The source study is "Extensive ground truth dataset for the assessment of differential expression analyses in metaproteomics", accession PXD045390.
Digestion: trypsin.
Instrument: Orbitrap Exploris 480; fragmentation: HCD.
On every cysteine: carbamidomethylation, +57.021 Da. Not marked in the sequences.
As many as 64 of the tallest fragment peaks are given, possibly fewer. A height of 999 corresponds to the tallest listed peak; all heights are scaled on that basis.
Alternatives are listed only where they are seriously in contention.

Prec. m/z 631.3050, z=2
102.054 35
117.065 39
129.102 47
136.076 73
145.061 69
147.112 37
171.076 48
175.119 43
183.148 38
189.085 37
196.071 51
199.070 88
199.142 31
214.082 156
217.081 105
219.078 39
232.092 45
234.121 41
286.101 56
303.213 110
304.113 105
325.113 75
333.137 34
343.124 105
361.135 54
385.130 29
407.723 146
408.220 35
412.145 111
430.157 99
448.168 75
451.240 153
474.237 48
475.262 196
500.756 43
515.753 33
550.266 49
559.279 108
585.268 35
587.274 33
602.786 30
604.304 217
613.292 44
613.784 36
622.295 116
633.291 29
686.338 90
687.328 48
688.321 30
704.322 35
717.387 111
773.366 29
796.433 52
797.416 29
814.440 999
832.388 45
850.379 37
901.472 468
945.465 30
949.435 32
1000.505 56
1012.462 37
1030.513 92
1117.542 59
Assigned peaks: y1+ 147.112, y2+ 303.213, y4+ 475.262, y5+ 604.304, y6+ 717.387, y7+ 814.440, y7++ 407.723, y8+ 901.472, y8++ 451.240, y9+ 1030.513, y10+ 1117.542, y10++ 559.279, y11++ 602.786, b2+ 145.061, b3+ 232.092, b4+ 361.135, b5+ 448.168, y1-H2O+ 129.102, y5-NH3+ 587.274, y7-H2O+ 796.433, y7-NH3+ 797.416, y10-H2O++ 550.266, b3-H2O+ 214.082, b4-H2O+ 343.124, b5-H2O+ 430.157, a2+ 117.065, a4+ 333.137, prec-H2O++ 622.295, int(SE-CO) 189.085, int(SE-H2O) 199.070, int(SE) 217.081, int(SSE-H2O) 286.101, int(SSE) 304.113, immonium E 102.054
Leading candidate: GSSESPIEGDRK
Confidence: secure, 99%
PTMs: none; Molecular formula: C50H84N16O22; Theoretical neutral mass: 1260.5946 Da; Precursor mass error: +0.7 ppm; Intensity explained: 75%; Termini: one end was not made by the enzyme; Order taken from the database: G9-D10